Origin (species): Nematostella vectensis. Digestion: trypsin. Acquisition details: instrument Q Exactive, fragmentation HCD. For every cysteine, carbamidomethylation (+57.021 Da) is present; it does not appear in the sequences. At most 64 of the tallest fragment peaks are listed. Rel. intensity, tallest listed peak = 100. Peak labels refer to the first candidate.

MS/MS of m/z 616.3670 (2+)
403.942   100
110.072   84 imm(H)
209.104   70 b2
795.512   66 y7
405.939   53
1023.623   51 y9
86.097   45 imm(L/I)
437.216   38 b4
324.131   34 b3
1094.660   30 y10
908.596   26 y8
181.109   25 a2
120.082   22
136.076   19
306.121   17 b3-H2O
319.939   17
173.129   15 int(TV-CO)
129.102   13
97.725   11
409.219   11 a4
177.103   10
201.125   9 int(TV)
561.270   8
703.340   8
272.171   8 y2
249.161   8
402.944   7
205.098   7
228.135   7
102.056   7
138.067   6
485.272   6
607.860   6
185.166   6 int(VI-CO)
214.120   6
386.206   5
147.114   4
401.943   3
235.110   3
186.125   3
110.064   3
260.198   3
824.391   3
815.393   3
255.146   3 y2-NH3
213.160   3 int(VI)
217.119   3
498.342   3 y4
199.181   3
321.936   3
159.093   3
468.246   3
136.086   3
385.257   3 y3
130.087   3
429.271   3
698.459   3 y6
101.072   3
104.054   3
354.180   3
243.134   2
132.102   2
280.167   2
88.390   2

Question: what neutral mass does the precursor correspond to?
1230.719 Da [(m/z − 1.00728) × 2].

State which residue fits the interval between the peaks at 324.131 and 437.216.
They sit 113.085 apart, and that matches leucine or isoleucine (L/I) (residue mass 113.084).

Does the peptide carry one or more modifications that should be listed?
No reportable modification.

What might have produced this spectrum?
HADLPTVIIPR
Conf.: high, 99%

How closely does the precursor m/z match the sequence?
theoretical_mz=616.3615; error=+8.9 ppm.

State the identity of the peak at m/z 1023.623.
The peak at m/z 1023.623 is the ion y9, which here means the last 9 residues (DLPTVIIPR), charge 1+.

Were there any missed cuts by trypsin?
It has none.